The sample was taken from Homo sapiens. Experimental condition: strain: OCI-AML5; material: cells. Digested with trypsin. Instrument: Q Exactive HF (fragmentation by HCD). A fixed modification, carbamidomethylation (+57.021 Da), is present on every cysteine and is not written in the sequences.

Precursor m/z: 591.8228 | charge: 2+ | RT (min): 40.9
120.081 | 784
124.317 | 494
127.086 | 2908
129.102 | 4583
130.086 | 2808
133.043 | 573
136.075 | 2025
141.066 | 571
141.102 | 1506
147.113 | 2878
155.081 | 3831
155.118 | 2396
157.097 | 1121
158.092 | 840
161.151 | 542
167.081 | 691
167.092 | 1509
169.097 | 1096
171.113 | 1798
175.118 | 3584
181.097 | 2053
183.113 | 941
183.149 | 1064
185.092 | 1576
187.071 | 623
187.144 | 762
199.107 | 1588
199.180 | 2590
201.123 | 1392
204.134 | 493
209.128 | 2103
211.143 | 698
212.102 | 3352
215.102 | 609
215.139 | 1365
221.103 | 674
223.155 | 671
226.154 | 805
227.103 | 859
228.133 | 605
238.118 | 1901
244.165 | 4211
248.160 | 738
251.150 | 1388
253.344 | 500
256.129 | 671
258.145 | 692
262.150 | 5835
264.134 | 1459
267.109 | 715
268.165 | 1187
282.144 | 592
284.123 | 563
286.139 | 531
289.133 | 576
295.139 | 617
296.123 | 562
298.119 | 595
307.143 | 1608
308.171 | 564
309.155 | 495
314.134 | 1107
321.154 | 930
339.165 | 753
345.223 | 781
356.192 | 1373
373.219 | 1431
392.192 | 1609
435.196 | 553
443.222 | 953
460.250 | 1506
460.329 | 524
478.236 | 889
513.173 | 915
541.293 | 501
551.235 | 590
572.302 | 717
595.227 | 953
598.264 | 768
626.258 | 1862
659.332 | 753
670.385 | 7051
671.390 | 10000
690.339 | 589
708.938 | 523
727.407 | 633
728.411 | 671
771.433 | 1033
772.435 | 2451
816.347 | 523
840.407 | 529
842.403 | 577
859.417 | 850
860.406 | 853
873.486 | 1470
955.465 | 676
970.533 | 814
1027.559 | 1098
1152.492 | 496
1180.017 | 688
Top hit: (+26)-AKGEVDVDVPK (0.35)
Peak labels: y1-H2O at 129.102 | y2 at 244.165 | y1 at 147.113 | y1-NH3 at 130.086 | b2-NH3 at 209.128 | b2 at 226.154 | b8 at 840.407